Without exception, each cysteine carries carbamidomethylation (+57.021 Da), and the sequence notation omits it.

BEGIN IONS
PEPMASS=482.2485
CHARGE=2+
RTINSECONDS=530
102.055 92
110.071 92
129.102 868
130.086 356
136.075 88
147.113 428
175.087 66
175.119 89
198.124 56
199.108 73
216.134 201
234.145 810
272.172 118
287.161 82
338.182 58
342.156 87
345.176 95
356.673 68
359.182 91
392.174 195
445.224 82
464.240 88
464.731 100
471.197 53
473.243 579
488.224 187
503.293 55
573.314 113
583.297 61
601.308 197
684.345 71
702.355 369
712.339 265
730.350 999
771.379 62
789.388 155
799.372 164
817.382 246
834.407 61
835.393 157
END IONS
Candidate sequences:
1. W(ox)REIESK 0.75
Fragment matches: 102.055: imm. E; 129.102: y1-H2O; 130.086: y1-NH3; 147.113: y1; 175.087: a1; 216.134: y2-H2O; 234.145: y2; 342.156: b2-NH3; 345.176: y3-H2O; 356.673: b5-H2O++; 359.182: b2; 471.197: b3-NH3; 473.243: parent-H2O++; 488.224: b3; 573.314: a4; 583.297: b4-H2O; 601.308: b4; 702.355: a5; 712.339: b5-H2O; 730.350: b5; 789.388: a6; 799.372: b6-H2O; 817.382: b6

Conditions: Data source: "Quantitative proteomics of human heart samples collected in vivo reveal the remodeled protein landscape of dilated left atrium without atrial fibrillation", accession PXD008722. Organism: Homo sapiens. Sample details: material: right atrium biopsy; clinical group: mitral valve regurgitation; fraction: 6. The proteins had been digested by trypsin. Measured on Q Exactive (HCD).